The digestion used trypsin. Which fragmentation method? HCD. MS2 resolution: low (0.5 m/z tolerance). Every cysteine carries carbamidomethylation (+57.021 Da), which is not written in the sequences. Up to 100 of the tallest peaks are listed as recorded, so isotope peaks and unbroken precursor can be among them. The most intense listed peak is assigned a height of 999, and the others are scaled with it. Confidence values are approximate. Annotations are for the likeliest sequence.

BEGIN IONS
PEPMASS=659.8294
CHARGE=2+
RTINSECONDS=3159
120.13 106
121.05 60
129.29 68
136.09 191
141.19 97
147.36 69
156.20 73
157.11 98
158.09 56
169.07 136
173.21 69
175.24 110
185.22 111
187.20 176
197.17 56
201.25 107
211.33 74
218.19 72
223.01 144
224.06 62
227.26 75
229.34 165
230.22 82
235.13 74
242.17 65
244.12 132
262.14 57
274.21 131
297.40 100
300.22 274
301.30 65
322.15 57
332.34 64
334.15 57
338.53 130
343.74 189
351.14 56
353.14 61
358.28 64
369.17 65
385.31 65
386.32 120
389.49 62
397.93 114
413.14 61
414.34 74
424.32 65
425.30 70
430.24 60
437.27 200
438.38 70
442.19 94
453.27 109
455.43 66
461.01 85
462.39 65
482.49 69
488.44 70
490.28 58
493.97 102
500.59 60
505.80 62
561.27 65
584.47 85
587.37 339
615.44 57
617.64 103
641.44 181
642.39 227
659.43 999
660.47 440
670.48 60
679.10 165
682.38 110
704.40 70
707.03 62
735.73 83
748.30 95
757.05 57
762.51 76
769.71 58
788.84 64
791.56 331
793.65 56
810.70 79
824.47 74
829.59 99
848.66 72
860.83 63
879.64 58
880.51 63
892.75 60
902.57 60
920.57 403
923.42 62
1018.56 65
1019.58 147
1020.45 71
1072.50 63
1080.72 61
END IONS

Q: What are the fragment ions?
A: y1 = 175.24; y2 = 274.21; y4 = 488.44; y6 = 704.40; y7 = 791.56; y8 = 920.57; y8^2 = 461.01; y9 = 1019.58; b2 = 187.20; b3 = 300.22; b6 = 615.44; b2-H2O = 169.07; y9 iso1 = 1020.45

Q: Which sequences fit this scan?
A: EGLVESSEVDVR, confident

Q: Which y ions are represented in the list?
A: y1, y2, y4, y6, y7, y8 and y9.